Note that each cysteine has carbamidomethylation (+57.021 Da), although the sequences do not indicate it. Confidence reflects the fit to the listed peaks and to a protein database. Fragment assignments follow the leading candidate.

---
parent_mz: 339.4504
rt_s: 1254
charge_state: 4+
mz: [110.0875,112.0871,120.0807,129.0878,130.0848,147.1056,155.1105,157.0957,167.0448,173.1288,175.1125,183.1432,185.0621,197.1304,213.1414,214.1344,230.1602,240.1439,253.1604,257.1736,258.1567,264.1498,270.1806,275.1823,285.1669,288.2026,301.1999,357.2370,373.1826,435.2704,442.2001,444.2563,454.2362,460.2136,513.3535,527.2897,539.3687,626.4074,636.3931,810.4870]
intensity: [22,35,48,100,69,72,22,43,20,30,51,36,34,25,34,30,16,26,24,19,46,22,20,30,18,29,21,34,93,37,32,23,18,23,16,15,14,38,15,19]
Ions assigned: y(4) 513.35, y(6)^2+ +SL 357.24, b(2) +RT 258.16, b(3) +D 373.18, b(4) +S 460.21, y(1)-NH3 130.08, b(2)-H2O 240.14, b(4)-H2O 442.20, a(2) 230.16, Imm-R-NH3 112.09
Top candidate: RTDSLS[-18.0106]SLRPIK (prob. 30%)

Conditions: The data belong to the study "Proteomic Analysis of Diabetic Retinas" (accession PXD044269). Source organism: Mus musculus. The study asks how diabetes changes the retinal proteome and O-glycoproteome in mice. Retinas from streptozotocin-induced diabetic and vehicle-treated control mice were taken 12 weeks after injection and analysed by global GeLC-MS/MS proteomics, with a separate O-glycan enriched workflow. Recorded for this sample: strain: C57BL/6J; material: retina; extract: global proteome (no glycan enrichment). Protease used: trypsin. Instrument for these spectra: LTQ Orbitrap Velos.